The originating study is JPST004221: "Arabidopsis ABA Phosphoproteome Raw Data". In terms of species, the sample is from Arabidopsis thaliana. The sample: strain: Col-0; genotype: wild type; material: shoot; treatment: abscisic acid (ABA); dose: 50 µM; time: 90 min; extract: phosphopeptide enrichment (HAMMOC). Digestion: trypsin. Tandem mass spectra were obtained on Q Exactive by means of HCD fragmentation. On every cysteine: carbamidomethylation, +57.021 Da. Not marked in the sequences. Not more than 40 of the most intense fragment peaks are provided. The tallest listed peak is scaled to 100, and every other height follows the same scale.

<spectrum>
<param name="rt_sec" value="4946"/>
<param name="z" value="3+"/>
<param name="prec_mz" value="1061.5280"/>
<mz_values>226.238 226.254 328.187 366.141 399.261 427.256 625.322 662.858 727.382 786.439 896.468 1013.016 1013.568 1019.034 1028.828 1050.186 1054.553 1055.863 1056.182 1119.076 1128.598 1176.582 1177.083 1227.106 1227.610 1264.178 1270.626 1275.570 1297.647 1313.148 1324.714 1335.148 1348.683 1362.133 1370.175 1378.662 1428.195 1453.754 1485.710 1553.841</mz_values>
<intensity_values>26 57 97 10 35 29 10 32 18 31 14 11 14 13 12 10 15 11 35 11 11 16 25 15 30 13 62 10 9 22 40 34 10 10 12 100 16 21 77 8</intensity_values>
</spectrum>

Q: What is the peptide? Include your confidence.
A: IVDVSESTDEAEVQQVEPVDVQPVKDAEK
Confidence in the match: 99%
Not ruled out: nothing close

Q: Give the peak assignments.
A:
m/z 328.187: b3
m/z 399.261: a4
m/z 427.256: b4
m/z 625.322: b6-18
m/z 662.858: y12^2
m/z 727.382: y13^2
m/z 786.439: y7
m/z 1013.568: y9
m/z 1019.034: y18^2
m/z 1054.553: y19^2
m/z 1055.863: parent-17^3
m/z 1119.076: y20^2
m/z 1128.598: y10
m/z 1176.582: y21^2
m/z 1177.083: y21^2 M+1
m/z 1227.106: y22^2
m/z 1227.610: y22^2 M+1
m/z 1270.626: y23^2
m/z 1275.570: b12
m/z 1324.714: y12
m/z 1335.148: y24^2
m/z 1378.662: y25^2
m/z 1428.195: y26^2
m/z 1453.754: y13
m/z 1485.710: y27^2

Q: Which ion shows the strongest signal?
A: m/z: 1378.662 | Ion: y25^2 | Description: the last 25 residues (SESTDEAEVQQVEPVDVQPVKDAEK), charge 2+